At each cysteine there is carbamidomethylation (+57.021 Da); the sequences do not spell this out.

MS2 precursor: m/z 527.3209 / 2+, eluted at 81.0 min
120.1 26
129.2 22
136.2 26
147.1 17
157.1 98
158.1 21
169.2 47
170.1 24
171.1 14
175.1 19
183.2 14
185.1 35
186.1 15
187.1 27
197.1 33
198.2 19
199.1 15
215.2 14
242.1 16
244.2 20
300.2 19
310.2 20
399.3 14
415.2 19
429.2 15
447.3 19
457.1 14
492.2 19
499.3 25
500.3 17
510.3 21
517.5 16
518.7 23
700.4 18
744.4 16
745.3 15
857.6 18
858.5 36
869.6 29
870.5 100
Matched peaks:
129.2	y1-H2O
136.2	Y immonium
147.1	y1
157.1	a2
185.1	b2
242.1	b3
310.2	y2
518.7	precursor-H2O^2
744.4	b7
869.6	y7
Possible sequences: {"AIGLYLLYK": 0.99}
PTMs: none | Elemental formula: C53H84N10O12 | Monoisotopic mass: 1052.6270 Da | Precursor mass error: +0.2 ppm | Intensity explained: 30% | Cleavages seen: 4 of 8 | Protein match: Tail-associated protein (SPN3US_0124, G5DEL7) | Taxon: Salmonella phage | Precursor neutral mass: 1052.627 Da

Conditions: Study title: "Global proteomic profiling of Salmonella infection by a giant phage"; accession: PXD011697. Organism of origin: Salmonella phage SPN3US. Sample conditions: material: cells; medium: M9CA medium with glucose. The digest was prepared with trypsin. The measurements were made on Orbitrap Fusion Lumos. Fragments were measured at unit resolution, so match them within 0.5 m/z.